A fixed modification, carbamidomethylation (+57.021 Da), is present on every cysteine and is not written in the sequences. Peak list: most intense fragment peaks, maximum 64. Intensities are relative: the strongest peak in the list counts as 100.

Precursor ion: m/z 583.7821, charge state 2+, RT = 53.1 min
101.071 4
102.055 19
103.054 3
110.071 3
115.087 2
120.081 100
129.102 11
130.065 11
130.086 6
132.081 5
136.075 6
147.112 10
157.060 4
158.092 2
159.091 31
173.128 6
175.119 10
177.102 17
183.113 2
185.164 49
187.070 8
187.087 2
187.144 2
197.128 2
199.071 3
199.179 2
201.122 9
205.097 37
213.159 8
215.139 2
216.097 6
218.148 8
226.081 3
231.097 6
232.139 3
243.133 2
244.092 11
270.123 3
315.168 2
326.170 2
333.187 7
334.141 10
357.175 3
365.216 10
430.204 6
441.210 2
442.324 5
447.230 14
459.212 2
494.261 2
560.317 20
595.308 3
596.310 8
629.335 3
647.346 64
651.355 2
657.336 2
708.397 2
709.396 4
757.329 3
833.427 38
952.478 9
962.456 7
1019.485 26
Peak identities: y1 (175.12); y2 (232.14); y3 (333.19); y4 (447.23); y5 (560.32); y6 (647.35); y7 (833.43); y8 (962.46); y9 (1019.49); b2 (205.10); b3 (334.14); y1-NH3 (158.09); y4-NH3 (430.20); y6-H2O (629.34); y6-H2O++ (315.17); b2-H2O (187.09); a2 (177.10); int SL-CO (173.13); int SL-H2O (183.11); int GE (187.07); int SL (201.12); int NT (216.10); imm E (102.06); imm F (120.08); imm W (159.09)
Best candidate: FGEWSLNTGR
Confidence in the match: almost certain
Precursor mass error: -1.7 ppm | Bond coverage: 9 of 9 | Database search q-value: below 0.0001 | Protein: AMP-dependent synthetase/ligase domain-containing protein (HMPREF9195_01457, A0AA87NRE3) | Location: 267-276 | Measured neutral mass: 1165.550 Da

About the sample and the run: Conditions of this sample: material: cell pellet. Digest: trypsin. Spectra were acquired on Q Exactive.